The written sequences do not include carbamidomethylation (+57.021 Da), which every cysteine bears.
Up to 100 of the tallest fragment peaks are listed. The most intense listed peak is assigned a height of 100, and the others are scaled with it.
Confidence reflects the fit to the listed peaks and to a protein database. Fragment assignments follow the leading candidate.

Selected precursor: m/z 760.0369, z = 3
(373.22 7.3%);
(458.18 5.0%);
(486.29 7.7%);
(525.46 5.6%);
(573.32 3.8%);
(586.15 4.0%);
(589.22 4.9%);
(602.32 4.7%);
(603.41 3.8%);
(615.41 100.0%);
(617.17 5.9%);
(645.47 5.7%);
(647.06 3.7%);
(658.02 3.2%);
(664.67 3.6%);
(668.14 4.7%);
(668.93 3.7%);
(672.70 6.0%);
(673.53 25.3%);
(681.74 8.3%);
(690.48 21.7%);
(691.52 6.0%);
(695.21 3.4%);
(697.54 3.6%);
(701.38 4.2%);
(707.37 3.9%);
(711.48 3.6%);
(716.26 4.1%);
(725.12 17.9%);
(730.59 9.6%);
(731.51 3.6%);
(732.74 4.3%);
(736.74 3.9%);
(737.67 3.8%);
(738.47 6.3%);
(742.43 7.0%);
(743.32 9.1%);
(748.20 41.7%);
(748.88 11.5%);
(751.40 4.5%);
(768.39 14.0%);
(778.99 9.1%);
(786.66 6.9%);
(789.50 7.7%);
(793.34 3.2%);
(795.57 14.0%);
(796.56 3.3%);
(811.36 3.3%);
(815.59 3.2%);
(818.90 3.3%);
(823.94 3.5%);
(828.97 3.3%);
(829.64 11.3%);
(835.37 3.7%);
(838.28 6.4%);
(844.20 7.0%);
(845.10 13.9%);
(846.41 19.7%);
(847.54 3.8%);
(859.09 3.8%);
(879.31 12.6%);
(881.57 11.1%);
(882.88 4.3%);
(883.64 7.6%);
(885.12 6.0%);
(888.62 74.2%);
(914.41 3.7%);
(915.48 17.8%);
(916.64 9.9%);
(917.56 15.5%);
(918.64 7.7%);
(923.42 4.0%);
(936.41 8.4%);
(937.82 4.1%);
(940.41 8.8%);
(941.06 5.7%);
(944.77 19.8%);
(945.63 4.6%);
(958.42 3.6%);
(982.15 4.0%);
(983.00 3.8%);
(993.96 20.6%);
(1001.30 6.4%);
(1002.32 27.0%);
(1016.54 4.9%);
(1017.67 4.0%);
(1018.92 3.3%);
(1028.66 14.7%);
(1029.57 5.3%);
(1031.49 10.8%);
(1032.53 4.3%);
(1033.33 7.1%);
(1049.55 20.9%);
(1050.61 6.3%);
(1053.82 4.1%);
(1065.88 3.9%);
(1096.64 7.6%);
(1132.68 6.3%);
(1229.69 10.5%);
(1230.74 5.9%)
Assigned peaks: 615.41 -> y10(2+) | 743.32 -> b15(2+) | 751.40 -> b8 | 793.34 -> y6 | 888.62 -> y15(2+) | 936.41 -> b10 | 1002.32 -> y18(2+) | 1031.49 -> b11-H2O | 1032.53 -> b11-H2O isotope | 1049.55 -> b11 | 1050.61 -> b11 isotope | 1132.68 -> y9 | 1229.69 -> y10 | 1230.74 -> y10 isotope
Hits:
#1 MSGAVGTFANIPPEIESYVCK[Label:13C(6)15N(2)] - 99%
Elemental formula: C94[13C]6H156N22[15N]2O32S2
Monoisotopic mass: 2277.0901 Da
Backbone bonds with an ion: 7 of 20
Organism: Staphylococcus aureus
Order not fixed by the main ion series: M1-G3, A4-G6, T7-F8, A9-N10, P13-I15, E16-K21

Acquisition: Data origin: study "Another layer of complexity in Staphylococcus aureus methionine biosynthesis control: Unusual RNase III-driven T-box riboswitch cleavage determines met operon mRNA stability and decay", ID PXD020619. Sample source (organism): Staphylococcus aureus subsp. aureus str. Newman. For digestion, trypsin was used. The method of fragmentation was CID. Fragments were measured at unit resolution, so match them within 0.5 m/z.